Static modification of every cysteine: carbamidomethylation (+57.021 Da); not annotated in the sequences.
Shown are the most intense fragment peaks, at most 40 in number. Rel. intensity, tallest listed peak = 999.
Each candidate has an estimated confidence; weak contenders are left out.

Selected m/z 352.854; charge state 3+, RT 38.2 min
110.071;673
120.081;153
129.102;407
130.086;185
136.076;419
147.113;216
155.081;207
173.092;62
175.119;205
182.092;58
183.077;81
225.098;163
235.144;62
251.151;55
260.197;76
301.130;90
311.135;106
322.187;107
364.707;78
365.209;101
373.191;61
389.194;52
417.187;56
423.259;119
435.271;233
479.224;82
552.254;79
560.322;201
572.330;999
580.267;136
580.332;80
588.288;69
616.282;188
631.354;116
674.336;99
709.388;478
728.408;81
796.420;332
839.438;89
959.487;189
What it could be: {"QAEPAHYLK": "secure, 99%"}
Modifications: none; Theoretical neutral mass: 1055.5400 Da; Share of listed intensity explained: 44%; Bonds covered: 6 of 8; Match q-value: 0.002; Order not fixed by the main ion series: Q1-E3
Identified fragments:
- 147.113: y1
- 260.197: y2
- 423.259: y3
- 560.322: y4
- 631.354: y5
- 728.408: y6
- 364.707: y6^2
- 129.102: y1-H2O
- 130.086: y1-NH3
- 839.438: y7-H2O
- 182.092: b2-H2O
- 183.077: b2-NH3
- 311.135: b3-H2O
- 479.224: b5-H2O
- 616.282: b6-H2O
- 110.071: imm(H)
- 136.076: imm(Y)

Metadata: Proteolytic enzyme: trypsin. Acquisition instrument: Orbitrap Exploris 480.